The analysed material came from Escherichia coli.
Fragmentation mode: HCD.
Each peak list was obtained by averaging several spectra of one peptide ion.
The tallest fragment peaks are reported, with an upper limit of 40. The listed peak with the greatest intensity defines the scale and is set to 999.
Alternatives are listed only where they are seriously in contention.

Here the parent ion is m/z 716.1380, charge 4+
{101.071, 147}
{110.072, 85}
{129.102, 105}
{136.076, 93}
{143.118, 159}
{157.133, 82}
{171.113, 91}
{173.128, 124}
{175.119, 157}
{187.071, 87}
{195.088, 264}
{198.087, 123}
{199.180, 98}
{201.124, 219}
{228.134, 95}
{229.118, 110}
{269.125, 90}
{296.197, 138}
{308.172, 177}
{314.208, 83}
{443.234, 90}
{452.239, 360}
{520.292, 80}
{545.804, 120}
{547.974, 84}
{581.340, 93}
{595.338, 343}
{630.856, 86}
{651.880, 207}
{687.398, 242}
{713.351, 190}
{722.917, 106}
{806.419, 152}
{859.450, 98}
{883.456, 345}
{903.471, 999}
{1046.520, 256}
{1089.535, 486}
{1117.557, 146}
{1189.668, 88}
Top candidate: GHIINKGEAIGVIAAQSIGEPGTQLTMR
ID confidence: likely, 70%
Runners-up: GHLINKGEAIGVIAAQSIGEPGTQLTMR [long shot, 20%]
Fragment ions (top candidate):
* 175.119 = y1
* 520.292 = y4
* 806.419 = y7
* 903.471 = y8
* 452.239 = y8^2
* 1089.535 = y10
* 195.088 = b2
* 308.172 = b3
* 545.804 = b11^2
* 1189.668 = b12
* 595.338 = b12^2
* 651.880 = b13^2
* 687.398 = b14^2
* 722.917 = b15^2
* 443.234 = y8-H2O^2
* 143.118 = IG-CO internal
* 171.113 = IG internal
* 173.128 = SI-CO internal
* 187.071 = GE internal
* 201.124 = SI internal
* 228.134 = IN internal
* 101.071 = Imm-Q
* 110.072 = Imm-H